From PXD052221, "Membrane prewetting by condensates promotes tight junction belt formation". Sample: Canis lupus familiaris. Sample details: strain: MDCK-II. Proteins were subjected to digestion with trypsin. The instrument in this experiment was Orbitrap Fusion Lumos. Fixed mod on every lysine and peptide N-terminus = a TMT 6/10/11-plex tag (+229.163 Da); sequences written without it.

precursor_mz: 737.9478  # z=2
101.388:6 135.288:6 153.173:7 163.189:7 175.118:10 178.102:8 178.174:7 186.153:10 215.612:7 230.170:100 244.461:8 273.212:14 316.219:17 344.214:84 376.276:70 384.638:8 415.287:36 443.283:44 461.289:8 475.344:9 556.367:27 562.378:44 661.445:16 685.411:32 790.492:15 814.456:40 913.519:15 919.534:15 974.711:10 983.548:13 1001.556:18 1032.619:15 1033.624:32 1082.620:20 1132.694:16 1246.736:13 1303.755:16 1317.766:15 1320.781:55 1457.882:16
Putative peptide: NVLEEVSVK (high, 99%)
Modified residues: only the fixed ones; Intensity explained: 64%; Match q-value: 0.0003; Protein match: Epidermal growth factor receptor substrate 15 (EPS15, A0A8C0N0M0); Residues: 795-803; Residues the ladder does not order: none
Assigned peaks: tag ion (230.170); a1 (316.219); b1 (344.214); y1 (376.276); a2 (415.287); b2 (443.283); y2 (475.344); b3 (556.367); y3 (562.378); y4 (661.445); b4 (685.411); y5 (790.492); b5 (814.456); b6 (913.519); y6 (919.534); y7 (1032.619)